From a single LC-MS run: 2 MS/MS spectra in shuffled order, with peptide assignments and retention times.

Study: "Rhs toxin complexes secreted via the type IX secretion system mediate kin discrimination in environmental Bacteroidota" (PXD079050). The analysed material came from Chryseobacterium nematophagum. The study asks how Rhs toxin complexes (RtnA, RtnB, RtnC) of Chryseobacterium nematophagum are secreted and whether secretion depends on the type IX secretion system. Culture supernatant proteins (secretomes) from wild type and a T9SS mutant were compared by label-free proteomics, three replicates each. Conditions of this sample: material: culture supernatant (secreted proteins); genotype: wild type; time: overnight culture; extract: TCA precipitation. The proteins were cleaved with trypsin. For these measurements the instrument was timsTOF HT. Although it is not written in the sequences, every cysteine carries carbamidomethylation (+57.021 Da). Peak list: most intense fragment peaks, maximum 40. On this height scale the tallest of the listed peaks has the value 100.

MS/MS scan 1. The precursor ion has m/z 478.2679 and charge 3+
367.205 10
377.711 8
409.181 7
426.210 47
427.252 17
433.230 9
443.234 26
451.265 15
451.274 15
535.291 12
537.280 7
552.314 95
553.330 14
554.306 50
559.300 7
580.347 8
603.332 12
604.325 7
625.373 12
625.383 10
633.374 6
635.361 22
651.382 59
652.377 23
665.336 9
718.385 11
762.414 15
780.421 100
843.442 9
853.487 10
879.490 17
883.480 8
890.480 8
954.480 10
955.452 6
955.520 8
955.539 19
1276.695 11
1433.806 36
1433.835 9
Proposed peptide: RPGDKVQ(deam)VTYLR, 99%
Peaks accounted for: 409.181 [b4-17]; 426.210 [b4]; 451.265 [y3]; 535.291 [y4-17]; 537.280 [b5-17]; 552.314 [y4]; 554.306 [b5]; 633.374 [y5-18]; 635.361 [b6-18]; 651.382 [y5]; 762.414 [y6-18]; 780.421 [y6]; 879.490 [y7]; 1276.695 [y11]
Elution time: 27.1 minutes

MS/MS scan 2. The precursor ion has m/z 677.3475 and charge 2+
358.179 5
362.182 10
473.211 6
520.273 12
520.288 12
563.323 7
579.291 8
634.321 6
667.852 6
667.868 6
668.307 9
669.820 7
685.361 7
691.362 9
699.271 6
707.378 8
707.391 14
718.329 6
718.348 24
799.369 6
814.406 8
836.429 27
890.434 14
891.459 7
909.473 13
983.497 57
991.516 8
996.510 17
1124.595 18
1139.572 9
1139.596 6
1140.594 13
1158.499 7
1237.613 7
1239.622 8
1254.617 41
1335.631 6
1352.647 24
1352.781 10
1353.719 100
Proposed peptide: VN(deam)GVFEKDFAAR, 98%
Peaks accounted for: 579.291 [y5]; 836.429 [y7]; 890.434 [b8]; 983.497 [y8]; 1139.596 [y10]; 1254.617 [y11]
Elution time: 32.9 minutes